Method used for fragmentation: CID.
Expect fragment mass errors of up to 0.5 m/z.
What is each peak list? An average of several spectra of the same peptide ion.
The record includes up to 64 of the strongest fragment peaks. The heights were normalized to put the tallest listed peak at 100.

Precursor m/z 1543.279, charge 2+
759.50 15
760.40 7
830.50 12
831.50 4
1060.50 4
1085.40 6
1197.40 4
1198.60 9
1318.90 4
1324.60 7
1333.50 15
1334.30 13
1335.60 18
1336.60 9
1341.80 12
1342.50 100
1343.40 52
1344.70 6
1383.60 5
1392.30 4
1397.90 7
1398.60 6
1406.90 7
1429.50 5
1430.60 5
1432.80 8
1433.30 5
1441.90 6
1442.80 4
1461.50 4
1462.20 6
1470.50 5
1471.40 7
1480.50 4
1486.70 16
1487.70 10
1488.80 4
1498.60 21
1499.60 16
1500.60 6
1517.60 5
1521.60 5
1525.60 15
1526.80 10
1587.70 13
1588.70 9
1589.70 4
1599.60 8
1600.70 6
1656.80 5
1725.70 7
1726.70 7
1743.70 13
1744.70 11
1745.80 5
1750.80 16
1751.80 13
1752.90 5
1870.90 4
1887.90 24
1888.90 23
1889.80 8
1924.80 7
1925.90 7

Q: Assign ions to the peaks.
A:
759.50: y(7)
830.50: y(8)
1060.50: y(10)
1486.70: y(15)
1587.70: y(16)
1750.80: y(17)
1887.90: y(18)
1471.40: y(27)++
1085.40: b(10)
1198.60: b(11)
1335.60: b(12)
1498.60: b(13)
1599.60: b(14)
1656.80: b(15)
1743.70: b(16)
1324.60: y(13)-H2O
1870.90: y(18)-NH3
1725.70: b(16)-H2O
1342.50: y(13) or y(25)++
760.40: y(7) M+1
831.50: y(8) M+1
1336.60: b(12) M+1
1487.70: y(15) M+1
1499.60: b(13) M+1
1588.70: y(16) M+1
1600.70: b(14) M+1
1726.70: b(16)-H2O M+1
1744.70: b(16) M+1
1751.80: y(17) M+1
1888.90: y(18) M+1

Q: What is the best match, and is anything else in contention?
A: GSEEPPVFLEIHYTGSPNATEAPLVFVGK
Estimated confidence: confident, 99%

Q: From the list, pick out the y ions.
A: y7, y8, y10, y15, y16, y17, y18 and y27.

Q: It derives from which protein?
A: Cytosol aminopeptidase (Lap3, Q68FS4), residues 254 to 282.

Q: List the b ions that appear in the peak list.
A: b10, b11, b12, b13, b14, b15 and b16.

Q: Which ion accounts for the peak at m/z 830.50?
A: The peak at m/z 830.50 is assigned to y(8), which represents the last 8 residues (APLVFVGK), charge 1+.